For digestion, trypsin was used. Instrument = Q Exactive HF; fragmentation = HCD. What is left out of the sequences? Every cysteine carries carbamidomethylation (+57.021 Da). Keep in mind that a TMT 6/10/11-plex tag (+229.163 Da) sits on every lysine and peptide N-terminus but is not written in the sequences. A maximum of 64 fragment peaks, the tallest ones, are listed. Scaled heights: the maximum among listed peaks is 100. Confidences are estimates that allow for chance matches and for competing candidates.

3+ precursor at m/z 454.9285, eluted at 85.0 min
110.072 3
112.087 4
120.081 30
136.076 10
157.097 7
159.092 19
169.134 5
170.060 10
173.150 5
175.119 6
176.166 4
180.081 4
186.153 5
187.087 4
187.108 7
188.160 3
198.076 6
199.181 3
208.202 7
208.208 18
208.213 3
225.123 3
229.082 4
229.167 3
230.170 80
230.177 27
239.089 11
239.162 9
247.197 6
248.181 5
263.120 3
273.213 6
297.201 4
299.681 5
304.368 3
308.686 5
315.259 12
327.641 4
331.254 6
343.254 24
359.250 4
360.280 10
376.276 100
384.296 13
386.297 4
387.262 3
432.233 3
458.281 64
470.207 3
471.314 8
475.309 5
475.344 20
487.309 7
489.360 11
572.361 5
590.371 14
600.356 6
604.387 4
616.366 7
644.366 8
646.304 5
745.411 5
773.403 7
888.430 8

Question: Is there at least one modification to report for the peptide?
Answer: No, there is none to report.

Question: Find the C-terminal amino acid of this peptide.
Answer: That is lysine (K).

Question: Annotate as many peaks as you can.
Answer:
| m/z | ion |
|---|---|
| 159.092 | imm(W) |
| 230.170 | cleaved tag |
| 315.259 | a1 |
| 343.254 | b1 |
| 359.250 | y1-NH3 |
| 376.276 | y1 |
| 458.281 | b2 |
| 475.344 | y2 |
| 572.361 | y3-H2O |
| 590.371 | y3 |
| 616.366 | a3 |
| 644.366 | b3 |
| 745.411 | a4 |
| 773.403 | b4 |
| 888.430 | b5 |

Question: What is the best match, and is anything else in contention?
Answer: LDWEDVK
Conf.: 99%

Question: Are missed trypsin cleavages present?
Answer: No missed sites.

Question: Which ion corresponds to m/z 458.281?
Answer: m/z 458.281 is b2: the first 2 residues (LD), charge 1+.

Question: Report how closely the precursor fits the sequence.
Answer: The theoretical value, m/z 454.9272, yields a relative error of +2.9 ppm.